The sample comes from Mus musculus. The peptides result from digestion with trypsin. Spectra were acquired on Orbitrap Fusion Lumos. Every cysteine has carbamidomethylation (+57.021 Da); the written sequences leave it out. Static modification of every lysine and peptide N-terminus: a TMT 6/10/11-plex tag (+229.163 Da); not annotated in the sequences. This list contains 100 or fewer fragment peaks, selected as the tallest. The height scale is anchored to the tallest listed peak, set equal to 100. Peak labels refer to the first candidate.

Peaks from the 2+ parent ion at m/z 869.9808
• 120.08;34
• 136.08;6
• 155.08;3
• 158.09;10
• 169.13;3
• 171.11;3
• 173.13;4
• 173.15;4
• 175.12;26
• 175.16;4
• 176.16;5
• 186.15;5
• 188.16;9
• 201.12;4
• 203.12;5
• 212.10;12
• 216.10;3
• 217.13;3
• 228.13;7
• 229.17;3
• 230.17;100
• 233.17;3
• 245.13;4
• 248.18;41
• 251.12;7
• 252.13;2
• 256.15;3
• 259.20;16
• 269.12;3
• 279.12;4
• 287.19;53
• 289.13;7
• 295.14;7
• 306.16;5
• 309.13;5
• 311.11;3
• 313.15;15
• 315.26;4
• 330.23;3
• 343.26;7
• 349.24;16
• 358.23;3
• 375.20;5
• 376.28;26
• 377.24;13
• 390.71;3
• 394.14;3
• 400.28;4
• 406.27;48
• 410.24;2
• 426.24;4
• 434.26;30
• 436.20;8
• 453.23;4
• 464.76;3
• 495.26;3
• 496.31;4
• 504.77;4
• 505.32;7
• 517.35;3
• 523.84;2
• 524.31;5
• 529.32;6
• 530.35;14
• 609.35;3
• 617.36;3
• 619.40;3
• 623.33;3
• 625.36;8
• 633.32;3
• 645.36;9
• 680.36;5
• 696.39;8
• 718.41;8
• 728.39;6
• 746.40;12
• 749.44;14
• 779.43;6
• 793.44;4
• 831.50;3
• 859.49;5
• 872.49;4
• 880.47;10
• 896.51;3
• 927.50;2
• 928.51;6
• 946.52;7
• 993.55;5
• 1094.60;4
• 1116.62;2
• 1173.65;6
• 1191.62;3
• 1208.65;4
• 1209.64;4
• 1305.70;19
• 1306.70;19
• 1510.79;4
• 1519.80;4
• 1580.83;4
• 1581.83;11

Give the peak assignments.
m/z 120.08: F immonium
m/z 158.09: y1-NH3
m/z 175.12: y1
m/z 228.13: internal IGG
m/z 230.17: tag ion
m/z 259.20: a1
m/z 287.19: b1
m/z 289.13: y2-NH3
m/z 295.14: internal PNT-H2O
m/z 306.16: y2
m/z 313.15: internal PNT
m/z 375.20: internal GGLF
m/z 406.27: a2
m/z 426.24: internal PNTI
m/z 434.26: b2
m/z 436.20: y3-NH3
m/z 453.23: y3
m/z 617.36: a4
m/z 623.33: y5
m/z 645.36: b4
m/z 680.36: y6
m/z 718.41: a5
m/z 728.39: b5-H2O
m/z 746.40: b5
m/z 793.44: y7
m/z 831.50: a6
m/z 859.49: b6
m/z 880.47: y8
m/z 928.51: b7-H2O
m/z 946.52: b7
m/z 993.55: y9
m/z 1094.60: y10
m/z 1116.62: b9
m/z 1173.65: b10
m/z 1191.62: y11-NH3
m/z 1208.65: y11
m/z 1209.64: y11 isotope
m/z 1305.70: y12
m/z 1306.70: y12 isotope

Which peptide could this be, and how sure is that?
1. GFPNTISIGGLFMR, very high, 99%

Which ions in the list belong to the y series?
y1, y2, y3, y5, y6, y7, y8, y9, y10, y11 and y12.

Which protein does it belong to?
Glutamate receptor 3 (Gria3, Q9Z2W9), residues 23 to 36.

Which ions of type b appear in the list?
b1, b2, b4, b5, b6, b7, b9 and b10.

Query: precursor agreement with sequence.
The error is +1.8 ppm relative to the theoretical m/z of 869.9792.